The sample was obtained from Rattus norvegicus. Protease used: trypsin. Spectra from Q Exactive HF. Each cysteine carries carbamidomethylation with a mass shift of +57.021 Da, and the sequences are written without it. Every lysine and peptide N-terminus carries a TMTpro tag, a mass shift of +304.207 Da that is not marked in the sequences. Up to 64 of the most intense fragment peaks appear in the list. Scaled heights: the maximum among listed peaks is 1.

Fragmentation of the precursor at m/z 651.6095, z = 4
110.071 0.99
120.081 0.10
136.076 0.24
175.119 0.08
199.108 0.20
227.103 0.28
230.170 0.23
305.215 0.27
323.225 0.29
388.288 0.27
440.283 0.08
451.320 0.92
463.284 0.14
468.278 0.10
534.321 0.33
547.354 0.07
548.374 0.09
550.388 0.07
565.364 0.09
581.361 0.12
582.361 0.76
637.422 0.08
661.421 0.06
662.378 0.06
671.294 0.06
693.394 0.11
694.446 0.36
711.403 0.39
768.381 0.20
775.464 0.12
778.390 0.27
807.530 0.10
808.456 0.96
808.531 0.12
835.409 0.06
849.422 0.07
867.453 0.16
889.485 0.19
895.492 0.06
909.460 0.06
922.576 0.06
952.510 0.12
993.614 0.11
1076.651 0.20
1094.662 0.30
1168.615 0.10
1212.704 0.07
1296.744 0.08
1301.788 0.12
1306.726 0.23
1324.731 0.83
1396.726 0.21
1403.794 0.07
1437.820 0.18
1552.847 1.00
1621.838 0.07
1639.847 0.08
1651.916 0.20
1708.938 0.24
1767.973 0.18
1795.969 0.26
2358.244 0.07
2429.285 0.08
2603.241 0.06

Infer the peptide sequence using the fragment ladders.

Since the precursor at m/z 651.6095 has charge 4+, its neutral mass is 2602.409 Da.

y series, read from the C-terminus, starting from water plus a proton (19.018):
y1 451.320: +432.302 = K(+304.21)
y2 582.361: +131.041 = M
y3 711.403: +129.042 = E
y4 808.456: +97.053 = P
y5 895.492: +87.036 = S
y6 952.510: +57.018 = G
Going from the last y ion to the whole peptide (MH+): 1650.91 = an unassigned stretch

b ions, from the N-terminus, starting at a proton (1.007):
b2 463.284: +462.277 = possibly A + S, or G + T, after taking off the terminal +304.21
b3 534.321: +71.037 = A
b5 778.390: +244.069 = possibly D + E, or M(+15.99) + P
b6 835.409: +57.019 = G
b8 1324.731: +489.322 = possibly G + K(+304.21)
b9 1437.820: +113.089 = L/I
b10 1552.847: +115.027 = D
b11 1651.916: +99.069 = V
b12 1708.938: +57.022 = G
b13 1795.969: +87.031 = S

That gives [gap 462.277]A[gap 244.069]G[gap 489.322]LDVGSPEMK; these steps do not settle the rest. L = Leu or Ile.

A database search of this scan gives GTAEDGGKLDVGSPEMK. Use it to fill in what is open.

462.277 = (+304.21)-GT (calculated 462.276)
244.069 = ED (calculated 244.070)
489.322 = GK(+304.21) (calculated 489.324)
Calculated mass 2602.409 Da; observed 2602.409 Da.

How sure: near certain
Fragment assignments:
1552.847  b10+
808.456  y4+
451.320  y1+
1324.731  b8+
582.361  y2+
711.403  y3+
534.321  b3+
227.103  int(PE)
778.390  b5+
305.215  tag ion
1795.969  b13+
1708.938  b12+
1306.726  b8-H2O+
199.108  int(PE-CO)
1651.916  b11+
889.485  b13-H2O++
1437.820  b9+
1767.973  a13+
463.284  b2+
952.510  y6+
693.394  y3-H2O+
1296.744  a8+
547.354  int(GGK)
661.421  int(KLD)
835.409  b6+
662.378  int(DGGK)
895.492  y5+